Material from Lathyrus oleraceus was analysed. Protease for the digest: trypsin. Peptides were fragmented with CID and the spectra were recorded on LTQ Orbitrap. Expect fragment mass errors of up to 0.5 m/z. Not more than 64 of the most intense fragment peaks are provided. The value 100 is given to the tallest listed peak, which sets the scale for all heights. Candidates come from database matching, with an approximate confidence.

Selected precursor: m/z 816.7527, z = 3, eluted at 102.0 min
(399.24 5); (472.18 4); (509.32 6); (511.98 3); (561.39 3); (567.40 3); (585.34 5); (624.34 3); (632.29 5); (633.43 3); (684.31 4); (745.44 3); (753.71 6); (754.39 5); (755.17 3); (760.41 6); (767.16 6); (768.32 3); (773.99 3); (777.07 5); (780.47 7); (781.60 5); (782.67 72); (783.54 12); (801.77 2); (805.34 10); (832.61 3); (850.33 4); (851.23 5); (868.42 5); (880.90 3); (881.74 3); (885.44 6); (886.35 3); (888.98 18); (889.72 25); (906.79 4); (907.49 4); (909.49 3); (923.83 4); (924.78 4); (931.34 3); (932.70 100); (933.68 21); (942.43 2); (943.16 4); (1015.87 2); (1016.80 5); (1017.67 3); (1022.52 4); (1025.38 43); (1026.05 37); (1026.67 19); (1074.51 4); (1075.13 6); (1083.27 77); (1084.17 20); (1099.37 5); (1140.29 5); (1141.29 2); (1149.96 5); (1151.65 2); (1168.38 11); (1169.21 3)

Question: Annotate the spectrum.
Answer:
- y_4, 509.32
- y_5 +D, 624.34
- y_7 +GV, 780.47
- y_8 +E, 909.49
- y_9 +L, 1022.52
- y_14^2+, 782.67
- y_16^2+ +NV, 888.98
- y_17^2+ +S, 932.70
- y_18^2+ +W, 1025.38
- y_19^2+ +D, 1083.27
- y_21^2+ +GI, 1168.38
- b_4, 399.24
- b_5 +W, 585.34
- b_8 +SNV, 885.44
- b_9 +G, 942.43
- b_8-NH3, 868.42
- y_7 M+1, 781.60
- b_8 M+1, 886.35

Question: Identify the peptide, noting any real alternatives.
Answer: LGIDWSNVGNQLELEGVDSFKK [firm, 99%]

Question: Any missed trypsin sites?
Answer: 1 skipped, after K21.